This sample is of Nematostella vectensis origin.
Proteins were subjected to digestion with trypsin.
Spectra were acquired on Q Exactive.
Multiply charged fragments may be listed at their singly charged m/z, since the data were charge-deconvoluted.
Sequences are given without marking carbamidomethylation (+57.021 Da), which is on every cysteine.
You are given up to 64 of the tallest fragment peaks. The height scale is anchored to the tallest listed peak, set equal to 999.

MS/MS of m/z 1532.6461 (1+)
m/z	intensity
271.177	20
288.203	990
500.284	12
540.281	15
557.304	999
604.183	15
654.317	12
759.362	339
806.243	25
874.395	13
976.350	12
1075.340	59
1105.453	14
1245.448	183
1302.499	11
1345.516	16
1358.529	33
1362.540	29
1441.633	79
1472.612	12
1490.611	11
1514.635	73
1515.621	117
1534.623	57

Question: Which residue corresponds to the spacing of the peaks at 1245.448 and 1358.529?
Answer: gap=113.081; residue=leucine or isoleucine (L/I); residue mass=113.084

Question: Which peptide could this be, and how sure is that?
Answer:
1. GIPCACDSDGPDIR - 0.99

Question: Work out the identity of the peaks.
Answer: 288.203 [y2]; 500.284 [y4]; 557.304 [y5]; 604.183 [internal PCACD]; 759.362 [y7]; 874.395 [y8]; 976.350 [b9]; 1105.453 [y10]; 1245.448 [b12]; 1345.516 [y12-NH3]; 1358.529 [b13]; 1362.540 [y12]; 1514.635 [parent-H2O]; 1515.621 [parent-NH3]

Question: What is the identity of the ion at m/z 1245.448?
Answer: It is b12 at m/z 1245.448: the first 12 residues (GIPCACDSDGPD), charge 1+.